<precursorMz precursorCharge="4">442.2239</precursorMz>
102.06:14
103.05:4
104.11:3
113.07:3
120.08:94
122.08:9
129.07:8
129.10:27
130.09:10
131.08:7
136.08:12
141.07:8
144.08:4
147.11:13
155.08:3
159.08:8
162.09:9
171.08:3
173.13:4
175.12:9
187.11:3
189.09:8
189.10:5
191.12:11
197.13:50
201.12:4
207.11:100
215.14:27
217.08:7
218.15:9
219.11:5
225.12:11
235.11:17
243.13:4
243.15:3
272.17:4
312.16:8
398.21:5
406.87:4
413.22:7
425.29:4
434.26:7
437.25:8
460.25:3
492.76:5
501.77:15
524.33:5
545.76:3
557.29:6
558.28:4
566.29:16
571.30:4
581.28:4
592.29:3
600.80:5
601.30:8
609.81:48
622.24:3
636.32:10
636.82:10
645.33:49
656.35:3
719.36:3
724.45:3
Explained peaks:
147.11	y1+
218.15	y2+
460.25	y4+
437.25	y7++
501.77	y8++
566.29	y9++
609.81	y10++
406.87	y10+++
645.33	y11++
243.13	b2+
129.10	y1-H2O+
130.09	y1-NH3+
201.12	y2-NH3+
492.76	y8-H2O++
557.29	y9-H2O++
600.80	y10-H2O++
601.30	y10-NH3++
636.32	y11-H2O++
636.82	y11-NH3++
225.12	b2-H2O+
312.16	b3-H2O+
102.06	a1+
215.14	a2+
131.08	int(AS-CO)
141.07	int(AS-H2O)
159.08	int(AS)
189.09	int(SE-CO)
191.12	int(FA-CO)
207.11	int(SF-CO)
217.08	int(SE)
219.11	int(FA)
235.11	int(SF)
243.15	int(KN)
120.08	immonium F
Best hit: ELSFASEEERKNQAK
Confidence: 99%
Elemental formula: C74H120N22O28
Precursor error: +1.3 ppm
Order taken from the database: E1-L2, S3-F4, E9-K11, N12-Q13

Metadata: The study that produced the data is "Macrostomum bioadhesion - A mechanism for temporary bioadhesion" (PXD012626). Material from Macrostomum lignano was analysed. Experimental condition: strain: DV1. Protein digestion was performed with trypsin. These are HCD spectra acquired on Q Exactive.